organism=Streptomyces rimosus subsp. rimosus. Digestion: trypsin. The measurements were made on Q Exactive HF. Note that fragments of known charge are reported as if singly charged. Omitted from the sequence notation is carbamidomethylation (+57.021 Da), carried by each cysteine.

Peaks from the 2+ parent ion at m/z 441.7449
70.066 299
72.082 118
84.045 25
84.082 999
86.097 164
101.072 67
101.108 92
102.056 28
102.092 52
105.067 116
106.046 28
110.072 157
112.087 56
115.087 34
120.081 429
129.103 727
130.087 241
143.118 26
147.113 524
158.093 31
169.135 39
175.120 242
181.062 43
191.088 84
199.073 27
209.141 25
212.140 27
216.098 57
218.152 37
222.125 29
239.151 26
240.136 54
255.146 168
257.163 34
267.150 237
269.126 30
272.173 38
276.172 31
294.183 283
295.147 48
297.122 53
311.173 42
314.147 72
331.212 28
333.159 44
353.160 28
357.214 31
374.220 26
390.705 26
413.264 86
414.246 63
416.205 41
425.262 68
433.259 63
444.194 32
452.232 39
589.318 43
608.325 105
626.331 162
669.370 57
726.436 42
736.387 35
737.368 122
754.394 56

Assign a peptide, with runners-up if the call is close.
{"KQGGAFFK": "98%"}

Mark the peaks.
{"84.045": "Imm-Q-NH3", "84.082": "Imm-K-NH3", "101.072": "Imm-Q", "101.108": "a_1", "120.081": "Imm-F", "129.103": "y_1-H2O", "130.087": "y_1-NH3", "147.113": "y_1", "239.151": "b_2-H2O", "240.136": "b_2-NH3", "257.163": "b_2", "276.172": "y_2-H2O", "294.183": "y_2", "314.147": "internal QGGA", "333.159": "internal GGAF", "589.318": "b_6", "626.331": "y_6", "736.387": "b_7", "737.368": "y_7-NH3", "754.394": "y_7"}